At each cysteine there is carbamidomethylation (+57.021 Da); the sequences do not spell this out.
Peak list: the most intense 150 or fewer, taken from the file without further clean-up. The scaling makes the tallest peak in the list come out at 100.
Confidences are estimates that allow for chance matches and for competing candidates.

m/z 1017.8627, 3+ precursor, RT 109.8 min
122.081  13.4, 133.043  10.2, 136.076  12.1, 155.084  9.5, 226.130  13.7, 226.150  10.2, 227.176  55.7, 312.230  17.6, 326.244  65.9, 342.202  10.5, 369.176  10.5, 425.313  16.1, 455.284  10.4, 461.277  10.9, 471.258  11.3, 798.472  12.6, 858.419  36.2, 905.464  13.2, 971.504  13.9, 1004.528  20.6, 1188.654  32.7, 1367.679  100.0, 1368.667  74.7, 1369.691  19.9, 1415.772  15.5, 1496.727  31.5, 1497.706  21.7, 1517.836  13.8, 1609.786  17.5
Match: QVCPPYIILYGSGSTGGLALVDTLDLSNK
Confidence: 90%
Modified residues: only the fixed ones; Precursor error: +0.9 ppm; Intensity explained: 27%; Backbone bonds with an ion: 7 of 28; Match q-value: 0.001; Protein: Peptidase A1 domain-containing protein (LOC101259161, A0A3Q7HVV9); Species: Solanum lycopersicum; Order not fixed by the main ion series: Q1-I7, L9-T15, G16-L18, A19-L20, D22-D25, L26-K29
Fragment matches:
- 133.043: imm. C(cam)
- 136.076: imm. Y
- 342.202: int LDL
- 461.277: y4
- 471.258: int PPYI
- 858.419: b7
- 905.464: y8
- 971.504: b8
- 1004.528: y9
- 1188.654: y11
- 1415.772: y14

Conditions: Sampled organism(s): Solanum lycopersicum. Proteomes of tomato Micro-Tom wild type and gh3 mutant stamens are compared. Stamens from 10 mm buds were sampled under normal conditions and after 5 days of heat stress. The design tests genotype and heat effects. Experimental condition: strain: Micro-Tom; material: stamens from 10 mm floral buds. Digestion enzyme: trypsin. MS used: Q Exactive.